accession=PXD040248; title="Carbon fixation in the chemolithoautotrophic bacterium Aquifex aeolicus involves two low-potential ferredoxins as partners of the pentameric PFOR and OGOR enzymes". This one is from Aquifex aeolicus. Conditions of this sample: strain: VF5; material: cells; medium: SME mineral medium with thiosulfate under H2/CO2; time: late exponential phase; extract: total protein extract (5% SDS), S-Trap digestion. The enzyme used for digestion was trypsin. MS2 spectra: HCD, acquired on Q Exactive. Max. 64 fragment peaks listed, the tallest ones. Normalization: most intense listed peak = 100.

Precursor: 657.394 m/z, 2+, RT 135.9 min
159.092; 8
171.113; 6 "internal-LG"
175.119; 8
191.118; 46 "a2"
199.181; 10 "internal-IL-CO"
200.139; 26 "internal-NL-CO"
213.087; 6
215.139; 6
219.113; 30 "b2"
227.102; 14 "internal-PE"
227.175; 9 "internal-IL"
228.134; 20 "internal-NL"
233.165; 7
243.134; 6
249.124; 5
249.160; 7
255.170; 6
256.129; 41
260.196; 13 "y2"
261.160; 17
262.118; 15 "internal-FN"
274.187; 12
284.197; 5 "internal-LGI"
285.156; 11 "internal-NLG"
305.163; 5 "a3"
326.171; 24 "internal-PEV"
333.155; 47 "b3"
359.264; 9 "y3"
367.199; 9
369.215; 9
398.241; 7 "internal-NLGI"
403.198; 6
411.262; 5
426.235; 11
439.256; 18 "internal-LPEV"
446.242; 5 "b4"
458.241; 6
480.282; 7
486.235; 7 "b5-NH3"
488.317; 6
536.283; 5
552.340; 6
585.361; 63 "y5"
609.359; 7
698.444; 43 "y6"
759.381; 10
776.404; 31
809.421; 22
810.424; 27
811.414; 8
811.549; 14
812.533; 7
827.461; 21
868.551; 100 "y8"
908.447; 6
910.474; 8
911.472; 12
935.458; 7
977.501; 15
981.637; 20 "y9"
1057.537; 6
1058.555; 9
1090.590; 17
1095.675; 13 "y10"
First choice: AFNLGILPEVIK - 99%
Molecular formula: C63H104N14O16 | Matched intensity: 57% | Bonds covered: 7 of 11 | Protein: Lipopolysaccharide assembly protein A domain-containing protein (aq_1558, O67508) | Specificity: one end was not made by the enzyme | Stretches of unproven order: A1-F2, G5-I6, P8-E9, I11-K12